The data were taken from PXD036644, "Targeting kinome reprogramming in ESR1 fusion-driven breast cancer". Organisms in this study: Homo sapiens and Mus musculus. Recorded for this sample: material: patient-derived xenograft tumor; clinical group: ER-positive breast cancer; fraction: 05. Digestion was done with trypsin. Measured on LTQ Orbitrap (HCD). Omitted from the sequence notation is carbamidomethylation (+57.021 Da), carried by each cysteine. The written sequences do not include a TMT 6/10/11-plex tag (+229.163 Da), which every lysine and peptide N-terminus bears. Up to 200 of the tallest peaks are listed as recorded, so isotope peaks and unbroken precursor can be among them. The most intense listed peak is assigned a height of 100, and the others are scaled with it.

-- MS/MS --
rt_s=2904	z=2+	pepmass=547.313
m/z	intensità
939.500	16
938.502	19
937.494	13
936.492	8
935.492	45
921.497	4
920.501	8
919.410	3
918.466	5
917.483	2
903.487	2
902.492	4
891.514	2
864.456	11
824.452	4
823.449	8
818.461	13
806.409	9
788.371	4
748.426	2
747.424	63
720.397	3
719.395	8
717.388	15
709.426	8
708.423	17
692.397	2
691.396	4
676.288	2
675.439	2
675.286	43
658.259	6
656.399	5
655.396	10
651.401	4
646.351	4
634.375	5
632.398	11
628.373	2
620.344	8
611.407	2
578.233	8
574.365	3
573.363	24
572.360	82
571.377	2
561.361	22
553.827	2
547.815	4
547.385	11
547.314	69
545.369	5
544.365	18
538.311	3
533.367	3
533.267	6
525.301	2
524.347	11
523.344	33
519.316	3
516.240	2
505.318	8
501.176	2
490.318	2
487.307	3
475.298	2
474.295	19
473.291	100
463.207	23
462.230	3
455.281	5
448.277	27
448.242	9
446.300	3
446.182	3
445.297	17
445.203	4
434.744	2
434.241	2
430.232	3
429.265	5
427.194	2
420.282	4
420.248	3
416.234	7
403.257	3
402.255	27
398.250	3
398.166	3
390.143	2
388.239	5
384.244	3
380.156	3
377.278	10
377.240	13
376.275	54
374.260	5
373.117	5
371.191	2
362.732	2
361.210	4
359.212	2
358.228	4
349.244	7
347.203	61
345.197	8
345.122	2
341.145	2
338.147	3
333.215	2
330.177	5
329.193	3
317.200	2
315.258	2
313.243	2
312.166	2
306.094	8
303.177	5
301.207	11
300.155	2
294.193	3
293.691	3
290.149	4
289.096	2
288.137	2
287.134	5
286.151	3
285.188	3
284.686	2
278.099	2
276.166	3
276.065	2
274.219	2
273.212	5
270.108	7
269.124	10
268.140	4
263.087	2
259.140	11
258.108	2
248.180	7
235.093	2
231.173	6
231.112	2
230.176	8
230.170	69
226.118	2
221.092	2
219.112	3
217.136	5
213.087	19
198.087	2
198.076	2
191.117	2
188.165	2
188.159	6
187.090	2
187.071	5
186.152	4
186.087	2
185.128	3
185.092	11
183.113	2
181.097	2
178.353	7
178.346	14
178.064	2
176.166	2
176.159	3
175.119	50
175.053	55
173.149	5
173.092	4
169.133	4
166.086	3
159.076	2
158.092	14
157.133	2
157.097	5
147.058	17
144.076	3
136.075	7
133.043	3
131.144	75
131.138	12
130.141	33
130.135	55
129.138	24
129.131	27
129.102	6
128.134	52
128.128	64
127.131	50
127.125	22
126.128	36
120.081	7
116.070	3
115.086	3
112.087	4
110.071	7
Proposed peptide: FAIADATR (prob. 0.99)
Formula: C46[13C]4H81N12[15N]O14 | Intensity explained: 44% | Bonds covered: 7 of 7 | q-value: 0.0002 | Protein: Interferon-induced helicase C domain-containing protein 1 (IFIH1, Q9BYX4) | Residues: 539-546 | Organism: Homo sapiens | Measured neutral mass: 1092.611 Da | Residues whose order the peaks leave open: none
Peak annotations: 175.119 [y1], 276.166 [y2], 347.203 [y3], 462.230 [y4], 533.267 [y5], 646.351 [y6], 717.388 [y7], 377.240 [b1], 448.277 [b2], 561.361 [b3], 632.398 [b4], 747.424 [b5], 818.461 [b6], 158.092 [y1-NH3], 259.140 [y2-NH3], 329.193 [y3-H2O], 330.177 [y3-NH3], 445.203 [y4-NH3], 516.240 [y5-NH3], 349.244 [a1], 420.282 [a2], 533.367 [a3], 538.311 [precursor-H2O++], 547.314 [precursor++], 258.108 [ADA internal], 300.155 [IAD internal], 371.191 [AIAD internal], 112.087 [immonium R-NH3], 120.081 [immonium F], 230.170 [intact tag], 126.128 [reporter], 127.125 [reporter], 127.131 [reporter], 128.128 [reporter], 128.134 [reporter], 129.131 [reporter], 129.138 [reporter], 130.135 [reporter], 130.141 [reporter], 131.138 [reporter], 131.144 [reporter], 231.173 [intact tag 13C], 547.815 [precursor++ 13C], 748.426 [b5 13C]